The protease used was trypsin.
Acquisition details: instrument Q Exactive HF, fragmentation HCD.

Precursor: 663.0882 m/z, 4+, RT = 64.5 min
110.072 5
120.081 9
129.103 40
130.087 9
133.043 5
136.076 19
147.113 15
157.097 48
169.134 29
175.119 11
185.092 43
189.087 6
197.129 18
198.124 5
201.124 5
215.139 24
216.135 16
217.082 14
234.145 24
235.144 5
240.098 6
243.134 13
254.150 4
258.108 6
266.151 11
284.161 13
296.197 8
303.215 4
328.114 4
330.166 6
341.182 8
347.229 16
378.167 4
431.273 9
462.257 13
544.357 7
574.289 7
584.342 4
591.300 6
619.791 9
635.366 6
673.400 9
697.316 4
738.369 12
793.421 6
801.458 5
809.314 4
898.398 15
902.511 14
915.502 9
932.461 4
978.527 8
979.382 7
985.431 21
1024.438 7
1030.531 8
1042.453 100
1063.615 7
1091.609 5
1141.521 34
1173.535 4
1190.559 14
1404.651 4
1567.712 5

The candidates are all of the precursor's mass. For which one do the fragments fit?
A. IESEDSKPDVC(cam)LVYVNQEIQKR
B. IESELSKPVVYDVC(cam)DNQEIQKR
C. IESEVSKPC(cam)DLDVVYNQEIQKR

B
Matched b and y ions by option: 9 for A, 13 for B and 9 for C.

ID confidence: firm
Fragment assignments: Imm-C(cam) (133.043), Imm-Y (136.076), y1 (175.119), a2 (215.139), b2 (243.134), y2 (303.215), b3 (330.166), y3 (431.273), y4 (544.357), y5 (673.400), y6 (801.458), y7 (915.502), y8 (1030.531), y9-NH3 (1173.535), y9 (1190.559), y11 (1404.651), y12 (1567.712)
Likely also present: SPVGSC(cam)FEDLSK/2 at m/z 663.31, with y1 (147.113), b2 (185.092), y2 (234.145), b3 (284.161), b4 (341.182), y3 (347.229), y4 (462.257), y5 (591.300), y6 (738.369), y7 (898.398), b9 (979.382), y8 (985.431), y9 (1042.453), y10 (1141.521)